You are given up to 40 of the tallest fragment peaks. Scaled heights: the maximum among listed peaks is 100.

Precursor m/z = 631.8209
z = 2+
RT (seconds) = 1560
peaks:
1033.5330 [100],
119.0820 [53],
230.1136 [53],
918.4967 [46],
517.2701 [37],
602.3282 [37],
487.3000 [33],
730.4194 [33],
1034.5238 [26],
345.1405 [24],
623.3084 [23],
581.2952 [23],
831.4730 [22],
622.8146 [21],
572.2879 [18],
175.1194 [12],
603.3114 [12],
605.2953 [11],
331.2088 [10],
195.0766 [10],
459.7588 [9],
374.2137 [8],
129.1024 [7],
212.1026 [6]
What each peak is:
175.1194,y1 +R
374.2137,y3 +QA
487.3000,y4 +I
602.3282,y5 +D
730.4194,y6 +K
831.4730,y7 +T
918.4967,y8 +S
459.7588,y8 2+
1033.5330,y9 +D
517.2701,y9 2+
581.2952,y10 2+ +Q
230.1136,b2 +TQ
345.1405,b3 +D
572.2879,y10-H2O 2+
212.1026,b2-H2O
622.8146,prec-H2O 2+
623.3084,prec-NH3 2+
Best candidate: TQDSTKDIQAR (prob. 99%)
PTMs: none; Calculated mass: 1261.6262 Da; Precursor mass error: +0.8 ppm; Bond coverage: 9 of 10; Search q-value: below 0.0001; Protein: Probable chemotaxis transducer (PA2920, Q9HZS7); Protein positions: 424-434; Taxon: Pseudomonas aeruginosa

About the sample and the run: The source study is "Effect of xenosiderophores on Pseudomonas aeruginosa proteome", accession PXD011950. Derived from Pseudomonas aeruginosa PAO1. Sample details: strain: PAO1; material: cell lysate; medium: iron-starvation medium. enzyme=trypsin. The mass spectrometer used for acquisition was Q Exactive.